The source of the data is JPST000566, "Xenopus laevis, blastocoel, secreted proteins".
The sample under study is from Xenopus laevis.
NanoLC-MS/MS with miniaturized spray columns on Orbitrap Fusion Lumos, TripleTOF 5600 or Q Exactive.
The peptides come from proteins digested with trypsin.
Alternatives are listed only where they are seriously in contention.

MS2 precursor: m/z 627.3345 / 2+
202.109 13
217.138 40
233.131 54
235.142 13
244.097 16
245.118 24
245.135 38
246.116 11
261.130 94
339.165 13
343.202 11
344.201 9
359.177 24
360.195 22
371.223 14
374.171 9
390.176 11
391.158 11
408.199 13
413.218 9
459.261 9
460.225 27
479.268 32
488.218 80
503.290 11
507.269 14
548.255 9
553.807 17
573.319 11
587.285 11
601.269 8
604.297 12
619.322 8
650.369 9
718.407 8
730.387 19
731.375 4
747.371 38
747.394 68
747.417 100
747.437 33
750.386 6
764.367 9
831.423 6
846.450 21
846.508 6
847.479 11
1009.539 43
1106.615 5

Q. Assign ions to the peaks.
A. 503.290 [y4]; 650.369 [y5]; 747.394 [y6]; 846.450 [y7]; 1009.539 [y8]; 1106.615 [y9]; 553.807 [y9(2+)]; 245.135 [b2]; 408.199 [b3]; 507.269 [b4]; 604.297 [b5]; 371.223 [y3-H2O]; 730.387 [y6-NH3]; 390.176 [b3-H2O]; 217.138 [a2]; 479.268 [a4]; 344.201 [int VPF]; 359.177 [int PFN]; 360.195 [int PYV]; 488.218 [int PFNE]

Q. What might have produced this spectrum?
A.
1. FPYVPFNELK	confident